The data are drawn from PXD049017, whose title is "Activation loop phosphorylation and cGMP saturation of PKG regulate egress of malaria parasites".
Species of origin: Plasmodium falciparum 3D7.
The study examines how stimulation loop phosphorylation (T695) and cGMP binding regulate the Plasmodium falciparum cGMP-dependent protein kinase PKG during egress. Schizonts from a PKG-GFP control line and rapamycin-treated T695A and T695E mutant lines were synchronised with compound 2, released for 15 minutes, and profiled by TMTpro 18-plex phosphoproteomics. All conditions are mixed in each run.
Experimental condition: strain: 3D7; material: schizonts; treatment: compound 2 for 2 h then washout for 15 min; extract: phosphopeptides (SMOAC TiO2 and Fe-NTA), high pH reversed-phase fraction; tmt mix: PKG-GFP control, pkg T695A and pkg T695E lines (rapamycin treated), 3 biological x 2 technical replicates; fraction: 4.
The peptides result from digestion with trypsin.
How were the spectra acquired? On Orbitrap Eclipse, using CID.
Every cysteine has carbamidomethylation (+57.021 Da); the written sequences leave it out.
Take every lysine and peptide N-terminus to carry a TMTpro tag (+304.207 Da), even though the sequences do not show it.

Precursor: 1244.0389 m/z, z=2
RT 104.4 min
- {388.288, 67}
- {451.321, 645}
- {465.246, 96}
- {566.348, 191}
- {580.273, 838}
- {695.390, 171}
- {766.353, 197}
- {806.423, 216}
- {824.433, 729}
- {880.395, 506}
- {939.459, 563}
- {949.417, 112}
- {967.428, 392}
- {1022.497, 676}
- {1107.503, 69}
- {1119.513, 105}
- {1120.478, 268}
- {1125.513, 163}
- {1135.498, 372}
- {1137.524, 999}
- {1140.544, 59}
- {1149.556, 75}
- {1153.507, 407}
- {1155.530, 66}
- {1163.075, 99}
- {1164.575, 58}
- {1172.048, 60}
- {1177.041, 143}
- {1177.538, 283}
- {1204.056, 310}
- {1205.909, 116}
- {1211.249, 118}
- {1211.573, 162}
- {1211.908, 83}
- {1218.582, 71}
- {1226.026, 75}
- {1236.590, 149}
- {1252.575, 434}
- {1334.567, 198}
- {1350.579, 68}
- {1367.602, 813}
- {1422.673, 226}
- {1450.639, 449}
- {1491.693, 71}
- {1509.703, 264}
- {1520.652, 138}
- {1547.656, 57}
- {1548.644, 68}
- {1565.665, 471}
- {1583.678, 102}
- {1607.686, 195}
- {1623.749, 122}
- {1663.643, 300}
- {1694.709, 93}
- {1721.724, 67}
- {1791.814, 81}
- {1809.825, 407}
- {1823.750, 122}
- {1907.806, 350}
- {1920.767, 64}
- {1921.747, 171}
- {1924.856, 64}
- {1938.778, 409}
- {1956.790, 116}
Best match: CDWNSWVDT[Phospho]DEEDK
Confidence: 0.99
PTMs: phosphorylation on T9 | Theoretical neutral mass: 2486.0594 Da | Explained intensity: 82% | Cleavages seen: 13 of 13 | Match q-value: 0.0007 | From protein: HSP90 co-chaperone p23 (PF3D7_1453700, Q8IKU1) | Residues: 97-110 | Taxon: Plasmodium falciparum | Measured neutral mass: 2486.063 Da | Stretches of unproven order: none
Assigned peaks:
- {388.288, 67} ?
- {451.321, 645} y1
- {465.246, 96} b1
- {566.348, 191} y2
- {580.273, 838} b2
- {695.390, 171} y3
- {766.353, 197} b3
- {806.423, 216} y4-H2O
- {824.433, 729} y4
- {880.395, 506} b4
- {939.459, 563} y5
- {949.417, 112} b5-H2O
- {967.428, 392} b5
- {1022.497, 676} y6-H3PO4
- {1107.503, 69} ?
- {1119.513, 105} ?
- {1120.478, 268} y6
- {1125.513, 163} a6
- {1135.498, 372} b6-H2O
- {1137.524, 999} y7-H3PO4
- {1140.544, 59} ?
- {1149.556, 75} ?
- {1153.507, 407} b6
- {1155.530, 66} ?
- {1163.075, 99} ?
- {1164.575, 58} ?
- {1172.048, 60} ?
- {1177.041, 143} ?
- {1177.538, 283} ?
- {1204.056, 310} ?
- {1205.909, 116} ?
- {1211.249, 118} ?
- {1211.573, 162} ?
- {1211.908, 83} ?
- {1218.582, 71} ?
- {1226.026, 75} ?
- {1236.590, 149} y8-H3PO4
- {1252.575, 434} b7
- {1334.567, 198} y8
- {1350.579, 68} b8-NH3
- {1367.602, 813} b8
- {1422.673, 226} y9-H3PO4
- {1450.639, 449} b9-H3PO4
- {1491.693, 71} ?
- {1509.703, 264} y10-H3PO4
- {1520.652, 138} y9
- {1547.656, 57} ?
- {1548.644, 68} ?
- {1565.665, 471} b10-H3PO4
- {1583.678, 102} ?
- {1607.686, 195} y10
- {1623.749, 122} y11-H3PO4
- {1663.643, 300} b10
- {1694.709, 93} b11-H3PO4
- {1721.724, 67} y11
- {1791.814, 81} ?
- {1809.825, 407} y12-H3PO4
- {1823.750, 122} b12-H3PO4
- {1907.806, 350} y12
- {1920.767, 64} ?
- {1921.747, 171} ?
- {1924.856, 64} y13-H3PO4
- {1938.778, 409} b13-H3PO4
- {1956.790, 116} ?